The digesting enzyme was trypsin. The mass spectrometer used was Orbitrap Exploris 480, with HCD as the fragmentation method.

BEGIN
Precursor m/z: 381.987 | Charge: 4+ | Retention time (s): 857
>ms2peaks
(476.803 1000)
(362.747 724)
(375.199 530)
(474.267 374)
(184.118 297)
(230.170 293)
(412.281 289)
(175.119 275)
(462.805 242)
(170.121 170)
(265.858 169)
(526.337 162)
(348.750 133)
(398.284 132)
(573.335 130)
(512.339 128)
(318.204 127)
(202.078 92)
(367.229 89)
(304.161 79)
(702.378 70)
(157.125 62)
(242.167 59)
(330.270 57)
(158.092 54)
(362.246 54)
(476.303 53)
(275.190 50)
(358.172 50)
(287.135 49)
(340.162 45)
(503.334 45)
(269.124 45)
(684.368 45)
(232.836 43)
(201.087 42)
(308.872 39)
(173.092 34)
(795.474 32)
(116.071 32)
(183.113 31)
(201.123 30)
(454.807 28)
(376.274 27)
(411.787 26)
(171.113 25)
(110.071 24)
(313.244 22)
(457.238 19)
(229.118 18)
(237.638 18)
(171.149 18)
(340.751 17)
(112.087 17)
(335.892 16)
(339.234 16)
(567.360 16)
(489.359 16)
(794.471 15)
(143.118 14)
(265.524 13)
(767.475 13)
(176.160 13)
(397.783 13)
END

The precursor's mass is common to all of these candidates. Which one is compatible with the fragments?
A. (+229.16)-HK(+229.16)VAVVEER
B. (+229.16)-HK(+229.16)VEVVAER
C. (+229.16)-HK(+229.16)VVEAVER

Answer: B ((+229.16)-HK(+229.16)VEVVAER). b and y ions that find a matching peak: 9 for A, 16 for B and 12 for C.

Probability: 0.99
Peak annotations:
y1 +R	175.119
y2 +E	304.161
y3 +A	375.199
y4 +V	474.267
y4(2+)	237.638
y5 +V	573.335
y6 +E	702.378
b1 +(+229.16)-H	367.229
b1(2+)	184.118
b2(2+) +K(+229.16)	362.747
b2(3+)	242.167
b3(2+) +V	412.281
b3(3+)	275.190
b4(2+) +E	476.803
b4(3+)	318.204
b5(2+) +V	526.337
y1-NH3	158.092
y2-NH3	287.135
y3-NH3	358.172
y4-NH3	457.238
y6-H2O	684.368
b6-NH3(2+)	567.360
a1	339.234
internal VA-CO	143.118
internal VA	171.113
internal AE-CO	173.092
internal AE	201.087
internal VE-CO	201.123
internal VE	229.118
immonium H	110.071
immonium R-NH3	112.087
intact tag	230.170